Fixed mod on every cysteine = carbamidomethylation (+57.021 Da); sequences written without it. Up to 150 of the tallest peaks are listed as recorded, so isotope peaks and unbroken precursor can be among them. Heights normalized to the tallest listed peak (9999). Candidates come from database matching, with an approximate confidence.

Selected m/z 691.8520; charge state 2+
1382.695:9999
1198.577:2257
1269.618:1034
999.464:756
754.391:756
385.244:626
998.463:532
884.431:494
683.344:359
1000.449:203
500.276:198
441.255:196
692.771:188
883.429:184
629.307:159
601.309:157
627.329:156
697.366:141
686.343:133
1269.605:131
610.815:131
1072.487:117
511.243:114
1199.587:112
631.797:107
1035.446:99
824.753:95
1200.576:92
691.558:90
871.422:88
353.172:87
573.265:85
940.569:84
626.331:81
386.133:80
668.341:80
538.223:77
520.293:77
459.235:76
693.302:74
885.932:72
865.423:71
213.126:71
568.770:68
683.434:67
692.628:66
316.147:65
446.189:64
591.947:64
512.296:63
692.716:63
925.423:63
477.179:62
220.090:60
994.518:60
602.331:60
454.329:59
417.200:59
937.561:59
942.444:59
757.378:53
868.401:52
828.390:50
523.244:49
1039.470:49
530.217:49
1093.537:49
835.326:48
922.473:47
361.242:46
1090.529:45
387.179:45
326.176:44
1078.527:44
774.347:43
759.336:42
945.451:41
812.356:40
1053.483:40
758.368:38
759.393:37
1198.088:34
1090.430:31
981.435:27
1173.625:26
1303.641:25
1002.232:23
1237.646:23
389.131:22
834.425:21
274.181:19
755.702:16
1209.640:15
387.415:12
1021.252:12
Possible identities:
1. IAK(+72.02)DEGANAFFK, probability 0.90
Elemental formula: C63H95N15O20; Calculated mass: 1381.6878 Da; Explained intensity: 71%; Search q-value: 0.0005; Protein's organism: Mus musculus; Neutral mass: 1381.689 Da
Assigned peaks: b3 (385.244), y3 (441.255), b4 (500.276), y4 (512.296), y5 (626.331), b5 (629.307), parent-NH3++ (683.344), b6 (686.343), y6 (697.366), y7 (754.391), b7 (757.378), y8-H2O (865.423), b8 (871.422), y8 (883.429), b9-NH3 (925.423), b9 (942.444), y9-NH3 (981.435), y9 (998.463), b10-NH3 (1072.487), y10 (1198.577), y10 isotope (1199.587), y11 (1269.605), parent (1382.695)

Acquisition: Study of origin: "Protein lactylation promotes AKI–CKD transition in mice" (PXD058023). The sample was obtained from Mus musculus. Recorded for this sample: material: kidney. Cleavage enzyme: trypsin. Tandem mass spectra were obtained on timsTOF Pro. Where isotope peaks gave a fragment's charge, it was converted to its singly charged m/z.